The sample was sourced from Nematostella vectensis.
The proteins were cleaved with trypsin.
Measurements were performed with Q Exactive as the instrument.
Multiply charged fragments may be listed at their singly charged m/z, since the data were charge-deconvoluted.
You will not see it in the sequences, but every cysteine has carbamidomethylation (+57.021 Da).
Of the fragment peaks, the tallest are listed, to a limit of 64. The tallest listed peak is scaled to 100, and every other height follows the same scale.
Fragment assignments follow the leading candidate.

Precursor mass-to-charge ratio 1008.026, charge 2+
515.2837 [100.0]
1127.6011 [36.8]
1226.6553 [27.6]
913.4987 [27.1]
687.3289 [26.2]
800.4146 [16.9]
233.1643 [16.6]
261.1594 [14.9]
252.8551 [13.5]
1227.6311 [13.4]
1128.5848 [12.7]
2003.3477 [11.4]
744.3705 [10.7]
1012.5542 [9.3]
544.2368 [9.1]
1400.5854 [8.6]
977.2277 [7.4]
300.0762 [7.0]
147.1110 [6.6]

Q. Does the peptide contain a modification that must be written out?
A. No, there is none to report.

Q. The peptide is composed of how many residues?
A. It contains 18 residues.

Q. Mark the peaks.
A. [(147.1110, "y(1) +K"), (515.2837, "y(5)"), (687.3289, "y(7) +GD"), (800.4146, "y(8) +L"), (913.4987, "y(9) +I"), (1012.5542, "y(10) +V"), (1127.6011, "y(11) +D"), (1226.6553, "y(12) +V"), (261.1594, "b(2) +LF"), (233.1643, "a(2)")]

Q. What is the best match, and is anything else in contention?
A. LFLDNWVDVILGDPEAAK, 99%